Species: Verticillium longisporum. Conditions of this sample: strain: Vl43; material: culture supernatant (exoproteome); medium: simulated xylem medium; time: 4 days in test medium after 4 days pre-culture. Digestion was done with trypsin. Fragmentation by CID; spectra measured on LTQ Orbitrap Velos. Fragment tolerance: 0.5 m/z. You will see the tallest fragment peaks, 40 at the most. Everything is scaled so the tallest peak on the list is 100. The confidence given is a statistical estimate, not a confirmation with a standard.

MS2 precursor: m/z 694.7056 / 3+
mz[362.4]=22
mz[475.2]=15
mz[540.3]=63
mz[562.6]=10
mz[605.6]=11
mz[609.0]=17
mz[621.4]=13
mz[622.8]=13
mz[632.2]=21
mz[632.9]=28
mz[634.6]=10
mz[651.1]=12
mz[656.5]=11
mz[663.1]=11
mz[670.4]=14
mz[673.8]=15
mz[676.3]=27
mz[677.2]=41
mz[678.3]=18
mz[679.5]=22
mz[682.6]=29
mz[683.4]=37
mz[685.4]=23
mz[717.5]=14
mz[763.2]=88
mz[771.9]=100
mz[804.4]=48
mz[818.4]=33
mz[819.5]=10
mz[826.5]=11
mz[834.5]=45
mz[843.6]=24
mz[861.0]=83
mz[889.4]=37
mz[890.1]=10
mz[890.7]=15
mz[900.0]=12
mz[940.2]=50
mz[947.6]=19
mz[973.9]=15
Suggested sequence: VALLE[+14.0157]PNDPSDVTEIIGTGK 40%
Identified fragments:
y15++: 771.9
b16++: 861.0
b5: 540.3
b18++: 940.2
b15++: 804.4
b17++: 889.4
b13++: 683.4
y8: 818.4
b12++: 632.9
y16++: 843.6
y4: 362.4
y12++: 609.0
y5: 475.2
y7: 717.5
y17++: 900.0
y8 13C: 819.5